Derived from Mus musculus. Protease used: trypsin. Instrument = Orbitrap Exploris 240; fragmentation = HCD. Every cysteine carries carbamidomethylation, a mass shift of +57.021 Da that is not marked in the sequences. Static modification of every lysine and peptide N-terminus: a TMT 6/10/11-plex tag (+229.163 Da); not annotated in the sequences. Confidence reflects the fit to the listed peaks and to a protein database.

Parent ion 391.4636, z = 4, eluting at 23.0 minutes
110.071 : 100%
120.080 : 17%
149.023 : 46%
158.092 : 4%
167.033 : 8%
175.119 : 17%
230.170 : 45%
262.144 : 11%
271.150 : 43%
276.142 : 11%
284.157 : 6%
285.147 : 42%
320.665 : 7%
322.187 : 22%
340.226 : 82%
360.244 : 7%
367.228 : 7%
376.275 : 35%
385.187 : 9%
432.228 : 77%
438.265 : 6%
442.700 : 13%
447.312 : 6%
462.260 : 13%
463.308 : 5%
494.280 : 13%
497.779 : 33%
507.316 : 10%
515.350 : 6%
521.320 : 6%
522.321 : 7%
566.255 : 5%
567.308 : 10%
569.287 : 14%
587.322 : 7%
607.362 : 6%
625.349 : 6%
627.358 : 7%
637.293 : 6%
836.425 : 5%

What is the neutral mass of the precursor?
It comes to 1561.825 Da, via (m/z − 1.00728) × 4.

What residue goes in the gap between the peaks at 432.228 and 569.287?
Between the peaks lies a gap of 137.059, matching histidine (H), for which the residue mass is 137.059.

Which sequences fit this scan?
  SDHAEDFRK (prob. 0.99)

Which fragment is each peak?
[(110.071, "immonium H"), (120.080, "immonium F"), (230.170, "cleaved tag"), (276.142, "b3-H2O 2+"), (285.147, "b3 2+"), (320.665, "b4 2+"), (340.226, "y3 2+"), (376.275, "y1"), (385.187, "b5 2+"), (432.228, "b2"), (442.700, "b6 2+"), (462.260, "y5 2+"), (497.779, "y6 2+"), (515.350, "y2-NH3"), (569.287, "b3")]

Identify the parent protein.
Peroxiredoxin-2 (Prdx2, Q61171), residues 59 to 67.

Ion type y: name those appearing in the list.
y1, y3, y5 and y6.

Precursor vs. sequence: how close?
With a calculated m/z of 391.4636, the error comes to -0.1 ppm.